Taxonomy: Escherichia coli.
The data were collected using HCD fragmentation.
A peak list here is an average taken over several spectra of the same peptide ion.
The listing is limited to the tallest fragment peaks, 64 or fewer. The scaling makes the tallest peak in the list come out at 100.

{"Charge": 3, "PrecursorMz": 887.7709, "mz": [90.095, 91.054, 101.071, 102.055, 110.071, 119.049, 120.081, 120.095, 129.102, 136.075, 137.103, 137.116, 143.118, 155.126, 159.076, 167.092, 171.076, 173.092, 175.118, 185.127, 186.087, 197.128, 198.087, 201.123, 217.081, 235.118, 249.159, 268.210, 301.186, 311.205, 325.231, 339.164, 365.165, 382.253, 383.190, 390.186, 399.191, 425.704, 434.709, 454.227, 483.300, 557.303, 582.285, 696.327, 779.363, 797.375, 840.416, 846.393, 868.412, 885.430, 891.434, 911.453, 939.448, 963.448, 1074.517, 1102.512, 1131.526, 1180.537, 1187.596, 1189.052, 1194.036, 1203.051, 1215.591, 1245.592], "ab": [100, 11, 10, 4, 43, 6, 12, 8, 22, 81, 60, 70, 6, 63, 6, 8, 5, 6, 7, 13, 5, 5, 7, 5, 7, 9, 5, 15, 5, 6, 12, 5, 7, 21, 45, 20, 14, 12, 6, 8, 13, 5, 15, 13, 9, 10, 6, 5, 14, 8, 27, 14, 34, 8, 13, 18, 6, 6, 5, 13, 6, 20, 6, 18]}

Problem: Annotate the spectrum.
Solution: 155.126: y1+; 268.210: y2+; 325.231: y3+; 382.253: y4+; 483.300: y5+; 383.190: b3+; 454.227: b4+; 582.285: b5+; 696.327: b6+; 797.375: b7+; 399.191: b7++; 868.412: b8+; 434.709: b8++; 939.448: b9+; 1102.512: b10+; 1215.591: b11+; 137.116: y1-H2O+; 779.363: b7-H2O+; 390.186: b7-H2O++; 425.704: b8-H2O++; 1131.526: b21-H2O++; 840.416: a8+; 911.453: a9+; 1074.517: a10+; 1187.596: a11+; 159.076: internal-TG; 173.092: internal-TA; 217.081: internal-TD; 101.071: imm. Q; 102.055: imm. E; 136.075: imm. Y

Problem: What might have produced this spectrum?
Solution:
1) R[Label:13C(6)15N(4)]TDAQNTAAYIGNGDRAETYTGGLK[Label:13C(6)15N(2)], high, 99%